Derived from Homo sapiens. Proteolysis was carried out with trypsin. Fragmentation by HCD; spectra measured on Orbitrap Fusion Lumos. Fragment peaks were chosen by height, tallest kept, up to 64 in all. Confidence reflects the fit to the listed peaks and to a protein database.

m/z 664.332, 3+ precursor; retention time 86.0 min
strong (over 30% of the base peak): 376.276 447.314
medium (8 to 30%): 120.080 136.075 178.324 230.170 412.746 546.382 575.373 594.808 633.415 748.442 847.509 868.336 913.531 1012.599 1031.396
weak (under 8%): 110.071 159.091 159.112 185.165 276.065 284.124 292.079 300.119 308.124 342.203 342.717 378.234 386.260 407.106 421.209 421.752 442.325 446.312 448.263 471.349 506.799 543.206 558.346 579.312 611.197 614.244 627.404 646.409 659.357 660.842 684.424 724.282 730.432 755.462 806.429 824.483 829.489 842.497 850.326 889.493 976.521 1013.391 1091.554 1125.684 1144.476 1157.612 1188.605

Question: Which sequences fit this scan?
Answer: MC(+57.02)DFGISGYLVDSVAK(+229.16)
Match probability: 99%
Alternatives: n/a

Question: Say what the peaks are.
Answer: 376.276 y1; 447.314 y2; 546.382 y3; 633.415 y4; 748.442 y5; 847.509 y6; 292.079 b2; 407.106 b3; 611.197 b5; 724.282 b6; 868.336 b8; 1031.396 b9; 1144.476 b10; 730.432 y5-18; 850.326 b8-18; 1013.391 b9-18; 276.065 internal C(+57.02)D; 308.124 internal SGY; 421.209 internal ISGY; 120.080 F immonium; 136.075 Y immonium; 230.170 intact tag